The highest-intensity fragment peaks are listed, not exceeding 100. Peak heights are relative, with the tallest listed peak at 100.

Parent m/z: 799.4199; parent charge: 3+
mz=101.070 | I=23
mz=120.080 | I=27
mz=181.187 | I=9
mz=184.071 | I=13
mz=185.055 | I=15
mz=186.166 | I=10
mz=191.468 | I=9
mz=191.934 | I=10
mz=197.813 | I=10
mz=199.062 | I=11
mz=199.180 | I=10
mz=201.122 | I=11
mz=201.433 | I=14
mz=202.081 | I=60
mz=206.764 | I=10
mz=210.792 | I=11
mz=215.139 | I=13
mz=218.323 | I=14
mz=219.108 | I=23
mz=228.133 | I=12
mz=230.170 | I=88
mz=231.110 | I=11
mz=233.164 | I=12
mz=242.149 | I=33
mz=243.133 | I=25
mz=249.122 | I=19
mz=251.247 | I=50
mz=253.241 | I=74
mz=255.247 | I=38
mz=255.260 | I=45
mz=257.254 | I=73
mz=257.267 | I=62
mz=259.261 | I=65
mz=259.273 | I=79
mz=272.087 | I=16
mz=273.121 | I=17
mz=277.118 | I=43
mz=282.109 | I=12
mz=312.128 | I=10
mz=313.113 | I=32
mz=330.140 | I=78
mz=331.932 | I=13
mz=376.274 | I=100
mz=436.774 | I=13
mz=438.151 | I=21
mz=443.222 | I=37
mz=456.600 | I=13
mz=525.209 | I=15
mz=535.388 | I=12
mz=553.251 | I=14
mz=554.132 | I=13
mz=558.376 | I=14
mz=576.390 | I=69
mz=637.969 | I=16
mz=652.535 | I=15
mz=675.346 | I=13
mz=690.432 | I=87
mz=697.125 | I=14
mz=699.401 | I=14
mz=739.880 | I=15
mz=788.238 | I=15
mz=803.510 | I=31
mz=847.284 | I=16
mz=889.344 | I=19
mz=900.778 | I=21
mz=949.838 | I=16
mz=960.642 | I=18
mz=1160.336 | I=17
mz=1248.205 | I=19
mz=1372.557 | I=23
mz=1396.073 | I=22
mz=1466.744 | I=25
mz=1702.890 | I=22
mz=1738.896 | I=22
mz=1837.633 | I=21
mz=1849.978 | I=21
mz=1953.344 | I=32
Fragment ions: y1 (376.274) | y3 (576.390) | y4 (690.432) | y5 (803.510) | b2 (202.081) | b3 (330.140) | b4 (443.222) | y3-H2O (558.376) | b2-H2O (184.071) | b2-NH3 (185.055) | b3-H2O (312.128) | b3-NH3 (313.113) | immonium Q (101.070) | immonium F (120.080) | intact tag (230.170)
Call: SNQLIEFLSSSDASNLNSIK[+229.1629] [probable]
Mods: a TMT 6/10/11-plex tag on K20
Elemental formula: C100[13C]4H171N26[15N]O37
Theoretical neutral mass: 2395.2434 Da
Residues the ladder does not order: S1-N2, I5-N15, S18-I19

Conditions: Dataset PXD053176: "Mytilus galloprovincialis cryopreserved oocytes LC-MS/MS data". The sample was taken from Mytilus galloprovincialis. The sample: material: oocytes; multiplexed conditions: seawater control, DMSO 1.5 M, ethylene glycol 1.5 M, each cryoprotectant with flash freezing or monitored slow freezing; fraction: 5. Proteins were proteolysed with trypsin. The data come from LTQ Orbitrap Elite.